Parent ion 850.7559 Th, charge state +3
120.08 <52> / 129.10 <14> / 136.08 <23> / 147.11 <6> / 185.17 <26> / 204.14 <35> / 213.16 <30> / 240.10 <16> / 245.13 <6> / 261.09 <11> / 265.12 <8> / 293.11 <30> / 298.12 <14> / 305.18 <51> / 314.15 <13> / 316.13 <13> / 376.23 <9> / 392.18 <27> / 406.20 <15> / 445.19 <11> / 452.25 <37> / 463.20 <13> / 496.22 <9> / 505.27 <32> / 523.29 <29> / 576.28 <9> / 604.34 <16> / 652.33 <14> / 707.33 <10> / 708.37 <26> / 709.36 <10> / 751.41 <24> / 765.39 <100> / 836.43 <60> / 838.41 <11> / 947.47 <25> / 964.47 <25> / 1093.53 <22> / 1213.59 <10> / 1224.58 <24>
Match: VLYEVFPMSFLMEQAGGQAFTGK 99%
Formula: C118H176N26O33S2; Precursor error: +4.9 ppm; Matched intensity: 87%; Order taken from the database: V1-L2, P7-L11, E13-Q14, G17-Q18
Fragment annotation: 147.11 y1 | 204.14 y2 | 305.18 y3 | 452.25 y4 | 523.29 y5 | 708.37 y7 | 765.39 y8 | 836.43 y9 | 1093.53 y11 | 1224.58 y12 | 213.16 b2 | 376.23 b3 | 505.27 b4 | 604.34 b5 | 751.41 b6 | 129.10 y1-H2O | 947.47 y10-NH3 | 185.17 a2 | 245.13 internal FP | 261.09 internal ME | 265.12 internal YE-CO | 293.11 internal YE | 298.12 internal PMS-H2O | 314.15 internal QAGG | 316.13 internal PMS | 392.18 internal YEV | 406.20 internal LYE | 463.20 internal FPMS | 707.33 internal PMSFLM | 120.08 F immonium | 136.08 Y immonium

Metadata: Origin (species): Arabidopsis thaliana. Experimental condition: strain: Col-0; genotype: wild type; material: seedlings (cotyledons); treatment: lincomycin; time: 6 days after sowing; extract: soluble protein fraction. The peptides come from proteins digested with trypsin. Measured on Q Exactive.